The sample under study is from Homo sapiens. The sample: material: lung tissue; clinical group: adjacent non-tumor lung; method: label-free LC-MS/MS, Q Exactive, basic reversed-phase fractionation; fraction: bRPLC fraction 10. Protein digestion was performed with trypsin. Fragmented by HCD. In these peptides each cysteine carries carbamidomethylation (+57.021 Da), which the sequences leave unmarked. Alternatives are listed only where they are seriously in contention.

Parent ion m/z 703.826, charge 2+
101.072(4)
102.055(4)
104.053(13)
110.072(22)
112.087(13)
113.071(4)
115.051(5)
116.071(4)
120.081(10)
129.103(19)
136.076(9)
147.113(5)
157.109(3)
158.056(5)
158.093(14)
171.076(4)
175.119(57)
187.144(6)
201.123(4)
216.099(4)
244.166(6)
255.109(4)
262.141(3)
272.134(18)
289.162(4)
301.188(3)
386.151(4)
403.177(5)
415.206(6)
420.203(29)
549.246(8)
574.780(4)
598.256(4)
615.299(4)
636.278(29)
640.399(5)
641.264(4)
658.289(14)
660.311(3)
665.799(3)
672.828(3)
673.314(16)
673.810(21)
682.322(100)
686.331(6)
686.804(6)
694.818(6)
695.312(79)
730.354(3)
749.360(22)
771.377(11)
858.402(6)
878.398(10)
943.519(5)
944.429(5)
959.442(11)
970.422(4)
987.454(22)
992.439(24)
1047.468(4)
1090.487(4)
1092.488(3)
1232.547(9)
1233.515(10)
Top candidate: [Carbamyl]-NTRNEISEMNR, probability 99%
Mods: carbamylation on the N-terminus | Matched intensity: 56% | Backbone bonds with an ion: 10 of 10 | Protein match: Keratin, type II cytoskeletal 7 (KRT7, P08729) | Taxon: Homo sapiens | Order taken from the database: none
Annotated peaks:
m/z 102.055: immonium E
m/z 104.053: immonium M
m/z 112.087: immonium R-NH3
m/z 157.109: y(1)-H2O
m/z 158.056: b(1)
m/z 158.093: y(1)-NH3
m/z 175.119: y(1)
m/z 201.123: int(IS)
m/z 272.134: y(2)-NH3
m/z 289.162: y(2)
m/z 403.177: y(3)-NH3
m/z 415.206: b(3)
m/z 420.203: y(3)
m/z 549.246: y(4)
m/z 574.780: y(9)++
m/z 636.278: y(5)
m/z 641.264: b(5)-NH3
m/z 658.289: b(5)
m/z 694.818: parent-H2O++
m/z 695.312: parent-NH3++
m/z 749.360: y(6)
m/z 771.377: b(6)
m/z 858.402: b(7)
m/z 878.398: y(7)
m/z 970.422: b(8)-NH3
m/z 987.454: b(8)
m/z 992.439: y(8)
m/z 1232.547: b(10)